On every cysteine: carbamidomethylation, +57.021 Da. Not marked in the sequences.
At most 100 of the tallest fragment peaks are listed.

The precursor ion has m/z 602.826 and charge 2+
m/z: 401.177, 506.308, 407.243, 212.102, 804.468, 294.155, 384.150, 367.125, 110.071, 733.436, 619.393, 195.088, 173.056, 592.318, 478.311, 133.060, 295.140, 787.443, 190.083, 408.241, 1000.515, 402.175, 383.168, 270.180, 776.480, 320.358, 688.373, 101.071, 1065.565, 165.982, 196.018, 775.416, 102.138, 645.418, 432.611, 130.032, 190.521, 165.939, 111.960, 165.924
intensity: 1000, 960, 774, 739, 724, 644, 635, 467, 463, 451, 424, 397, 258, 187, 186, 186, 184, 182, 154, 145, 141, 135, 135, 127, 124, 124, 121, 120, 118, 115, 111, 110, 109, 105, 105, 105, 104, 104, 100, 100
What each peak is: [(133.060, "y1"), (190.083, "y2"), (401.177, "y4"), (195.088, "b2"), (294.155, "b3"), (407.243, "b4"), (506.308, "b5"), (619.393, "b6"), (733.436, "b7"), (804.468, "b8"), (173.056, "y2-NH3"), (383.168, "y4-H2O"), (384.150, "y4-NH3"), (787.443, "b8-NH3"), (478.311, "a5"), (776.480, "a8"), (212.102, "PN internal"), (270.180, "GVI internal"), (110.071, "immonium H")]
Suggested sequence: HGVIVINAPNGN
ID confidence: high, 99%
Formula: C52H85N17O16; Cleavages seen: 9 of 11; Termini: one end was not made by the enzyme; Residues whose order the peaks leave open: H1-G2, P9-N10

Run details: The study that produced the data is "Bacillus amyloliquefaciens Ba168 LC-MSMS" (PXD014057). Sample origin: Bacillus amyloliquefaciens. Culture supernatant proteins precipitated with ammonium sulfate, FASP digestion with trypsin, C18 desalting; nanoLC-MS/MS on C18 (60 min gradient) with Q Exactive, positive mode, data-dependent top10 HCD. Recorded for this sample: strain: Ba168 (CGMCC 6462); material: culture supernatant proteins; medium: inorganic nitrogen medium (glucose, ammonium sulfate); time: 72 h; extract: ammonium sulfate precipitate, tryptic digest. Protein cleavage by trypsin. MS instrument: Q Exactive.